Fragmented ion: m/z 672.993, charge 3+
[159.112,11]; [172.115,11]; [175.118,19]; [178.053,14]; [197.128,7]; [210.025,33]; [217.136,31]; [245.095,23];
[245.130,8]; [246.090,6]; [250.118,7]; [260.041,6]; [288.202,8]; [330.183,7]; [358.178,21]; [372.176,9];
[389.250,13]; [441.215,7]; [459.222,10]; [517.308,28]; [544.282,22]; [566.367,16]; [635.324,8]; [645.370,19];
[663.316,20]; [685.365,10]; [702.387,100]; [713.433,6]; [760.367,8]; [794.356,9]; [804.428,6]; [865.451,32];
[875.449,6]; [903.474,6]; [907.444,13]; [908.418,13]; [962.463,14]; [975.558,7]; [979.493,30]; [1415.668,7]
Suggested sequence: MLPM(ox)ITGFMNYGQQTLR
How sure: 75%
Alternative assignments: M(ox)LPMITGFMNYGQQTLR, probability 20%
From protein: NAD(P)H-quinone oxidoreductase subunit I, chloroplastic (ndhI, P56755)
Location: 1-17
Organism: Arabidopsis thaliana
Neutral mass: 2015.957 Da
Marked peaks for the first candidate: 175.118 [y(1)], 217.136 [a(2)], 245.095 [internal-PM(ox)], 245.130 [b(2)], 246.090 [internal-MN], 288.202 [y(2)], 358.178 [internal-LPM(ox)], 389.250 [y(3)], 459.222 [internal-PM(ox)IT], 517.308 [y(4)], 645.370 [y(5)], 663.316 [internal-PM(ox)ITGF], 685.365 [y(6)-NH3], 702.387 [y(6)], 760.367 [b(7)], 865.451 [y(7)], 907.444 [b(8)], 962.463 [y(8)-NH3], 979.493 [y(8)], 1415.668 [y(12)]

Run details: The sample was prepared from Arabidopsis thaliana. Recorded for this sample: strain: Col-0; material: flower buds. Proteins were cut into peptides with trypsin. Acquired on Q Exactive.